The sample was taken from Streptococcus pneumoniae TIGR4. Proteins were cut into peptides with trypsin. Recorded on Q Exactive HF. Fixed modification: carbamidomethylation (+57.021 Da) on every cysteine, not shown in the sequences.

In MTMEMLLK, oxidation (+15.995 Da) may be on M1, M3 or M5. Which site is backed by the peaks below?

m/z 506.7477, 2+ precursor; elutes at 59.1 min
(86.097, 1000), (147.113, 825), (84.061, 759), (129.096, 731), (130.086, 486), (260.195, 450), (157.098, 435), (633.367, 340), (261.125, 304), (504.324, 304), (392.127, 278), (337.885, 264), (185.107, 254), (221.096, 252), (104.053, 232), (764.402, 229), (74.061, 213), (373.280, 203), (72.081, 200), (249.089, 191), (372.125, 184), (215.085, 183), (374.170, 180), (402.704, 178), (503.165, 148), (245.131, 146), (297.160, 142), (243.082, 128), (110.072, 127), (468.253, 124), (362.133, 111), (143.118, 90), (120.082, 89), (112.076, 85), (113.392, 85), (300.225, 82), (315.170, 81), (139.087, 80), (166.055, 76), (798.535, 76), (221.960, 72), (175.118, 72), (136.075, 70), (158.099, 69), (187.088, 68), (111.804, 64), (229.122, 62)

So it is M1: M[Oxidation]TMEMLLK. With the modification on M1 there is a fit to b2+ at 249.089 and y6+ at 764.402; with it on M3 there is not. The fragment evidence, y4+ at 504.324, y5+ at 633.367 and y6+ at 764.402, agrees with M1 but not with M5.

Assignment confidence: 0.98
Ions assigned: 86.097 is imm. L/I; 147.113 is y1+; 130.086 is y1-NH3+; 260.195 is y2+; 633.367 is y5+; 504.324 is y4+; 392.127 is internal-MEM; 221.096 is a2+; 104.053 is imm. M; 764.402 is y6+; 74.061 is imm. T; 373.280 is y3+; 249.089 is b2+; 245.131 is internal-ML